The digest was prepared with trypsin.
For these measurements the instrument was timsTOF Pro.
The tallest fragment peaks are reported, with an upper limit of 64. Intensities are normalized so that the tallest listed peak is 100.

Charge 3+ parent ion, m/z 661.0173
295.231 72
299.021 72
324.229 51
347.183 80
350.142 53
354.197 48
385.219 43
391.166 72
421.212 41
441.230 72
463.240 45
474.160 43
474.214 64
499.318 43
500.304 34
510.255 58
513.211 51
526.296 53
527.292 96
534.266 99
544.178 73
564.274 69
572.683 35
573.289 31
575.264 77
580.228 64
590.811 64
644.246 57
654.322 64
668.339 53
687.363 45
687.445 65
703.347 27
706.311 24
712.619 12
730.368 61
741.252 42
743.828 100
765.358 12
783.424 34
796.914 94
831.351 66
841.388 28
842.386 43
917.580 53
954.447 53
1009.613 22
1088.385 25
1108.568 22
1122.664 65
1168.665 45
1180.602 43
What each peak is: y4 (474.214) | y5 (575.264) | y8 (954.447) | y9++ (534.266) | y10 (1180.602) | y10++ (590.811) | y14++ (796.914) | y12-NH3++ (687.363) | b5-H2O (573.289) | b7-H2O (783.424) | b10-H2O (1122.664) | internal PLILLH (687.445)
Matches:
#1 QFLMAPLILLHETPDDK (probable)
Modified residues: none; Chemical formula: C91H145N21O26S; Theoretical neutral mass: 1980.0390 Da; Cleavages seen: 6 of 16; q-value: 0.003; Stretches of unproven order: Q1-L3, M4-L7, L10-E12, P14-K17